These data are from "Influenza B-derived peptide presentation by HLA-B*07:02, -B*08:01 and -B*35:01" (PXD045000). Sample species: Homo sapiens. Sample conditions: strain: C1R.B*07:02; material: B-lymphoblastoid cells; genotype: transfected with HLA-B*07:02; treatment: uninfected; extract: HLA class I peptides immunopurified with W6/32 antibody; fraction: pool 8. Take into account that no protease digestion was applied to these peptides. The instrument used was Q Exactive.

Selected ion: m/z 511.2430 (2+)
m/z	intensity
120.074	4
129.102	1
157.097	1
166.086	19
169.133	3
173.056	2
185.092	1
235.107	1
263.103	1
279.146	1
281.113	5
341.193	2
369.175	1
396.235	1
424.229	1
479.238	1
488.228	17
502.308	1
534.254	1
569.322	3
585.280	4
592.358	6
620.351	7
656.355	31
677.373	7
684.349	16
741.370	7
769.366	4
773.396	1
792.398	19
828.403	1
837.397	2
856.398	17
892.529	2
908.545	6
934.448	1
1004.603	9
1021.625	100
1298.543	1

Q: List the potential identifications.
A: SPRM[Oxidation]PVGDF, probability 0.99

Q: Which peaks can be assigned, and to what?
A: 157.10 a2; 166.09 y1; 185.09 b2; 263.10 y2-18; 281.11 y2; 341.19 b3; 369.18 int(PVGD); 424.23 b4-64; 488.23 b4; 534.25 y5; 585.28 b5; 620.35 b6-64; 656.36 a6; 677.37 b7-64; 684.35 b6; 741.37 b7; 773.40 y7-64; 792.40 b8-64; 828.40 a8; 837.40 y7; 856.40 b8; 934.45 y8

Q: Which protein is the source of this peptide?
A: Bromodomain adjacent to zinc finger domain protein 2A (BAZ2A, Q9UIF9), residues 613 to 621.